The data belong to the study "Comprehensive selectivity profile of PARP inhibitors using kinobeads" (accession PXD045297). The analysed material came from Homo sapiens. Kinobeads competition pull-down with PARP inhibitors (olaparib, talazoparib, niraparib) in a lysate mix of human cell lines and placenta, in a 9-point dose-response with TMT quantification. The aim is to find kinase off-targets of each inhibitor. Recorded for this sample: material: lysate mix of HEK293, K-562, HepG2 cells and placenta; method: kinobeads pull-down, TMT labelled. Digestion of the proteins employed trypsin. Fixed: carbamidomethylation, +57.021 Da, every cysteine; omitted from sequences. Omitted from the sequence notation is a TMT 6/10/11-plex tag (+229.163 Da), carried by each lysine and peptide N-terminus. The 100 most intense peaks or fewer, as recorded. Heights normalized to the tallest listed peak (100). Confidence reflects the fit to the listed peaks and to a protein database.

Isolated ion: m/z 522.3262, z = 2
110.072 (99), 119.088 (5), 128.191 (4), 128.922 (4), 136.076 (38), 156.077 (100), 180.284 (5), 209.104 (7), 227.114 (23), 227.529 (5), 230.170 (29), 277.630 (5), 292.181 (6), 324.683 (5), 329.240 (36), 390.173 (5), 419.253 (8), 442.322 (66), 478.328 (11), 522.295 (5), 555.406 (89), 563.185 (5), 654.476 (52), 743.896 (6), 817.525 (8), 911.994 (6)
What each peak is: 110.072 Imm-H, 136.076 Imm-Y, 156.077 y1+, 209.104 y2-H2O+, 227.114 y2+, 230.170 tag ion, 329.240 b1+, 390.173 y3+, 442.322 b2+, 555.406 b3+, 654.476 b4+
Peptide candidates:
- VLIVYAH [0.99]
Modifications: only the fixed ones | Formula: C48[13C]4H83N10[15N]O11 | Calculated mass: 1042.6378 Da | Mass error: +0.0 ppm | Explained intensity: 86% | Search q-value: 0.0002 | Protein match: Ribosyldihydronicotinamide dehydrogenase [quinone] (NQO2, P16083) | Residues: 6-12 | Taxon: Homo sapiens | Measured neutral mass: 1042.638 Da | Termini: one end was not made by the enzyme | Residues whose order the peaks leave open: none